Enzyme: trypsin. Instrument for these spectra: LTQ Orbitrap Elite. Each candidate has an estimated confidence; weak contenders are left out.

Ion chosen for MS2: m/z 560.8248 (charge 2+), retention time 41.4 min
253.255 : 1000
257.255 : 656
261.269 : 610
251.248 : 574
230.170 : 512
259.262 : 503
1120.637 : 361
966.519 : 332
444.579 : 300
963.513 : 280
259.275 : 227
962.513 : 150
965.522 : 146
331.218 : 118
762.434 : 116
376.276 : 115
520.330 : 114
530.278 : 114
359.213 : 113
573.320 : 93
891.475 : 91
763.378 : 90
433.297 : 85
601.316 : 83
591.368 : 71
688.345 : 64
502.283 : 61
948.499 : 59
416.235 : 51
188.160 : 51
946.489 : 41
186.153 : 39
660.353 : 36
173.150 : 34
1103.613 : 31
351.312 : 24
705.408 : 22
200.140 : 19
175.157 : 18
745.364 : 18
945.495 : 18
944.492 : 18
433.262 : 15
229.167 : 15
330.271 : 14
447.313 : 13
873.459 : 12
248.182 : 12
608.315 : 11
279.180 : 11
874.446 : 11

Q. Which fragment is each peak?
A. {"376.276": "y1 +K(+229.16)", "433.297": "y2 +G", "520.330": "y3 +S", "591.368": "y4 +A", "705.408": "y5 +N", "762.434": "y6 +G", "359.213": "b1 +(+229.16)-E", "416.235": "b2 +G", "530.278": "b3 +N", "601.316": "b4 +A", "688.345": "b5 +S", "745.364": "b6 +G", "331.218": "a1", "502.283": "a3", "573.320": "a4", "660.353": "a5", "1120.637": "precursor", "230.170": "intact tag"}

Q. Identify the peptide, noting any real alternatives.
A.
1. (+229.16)-EGNASGK(+229.16), firm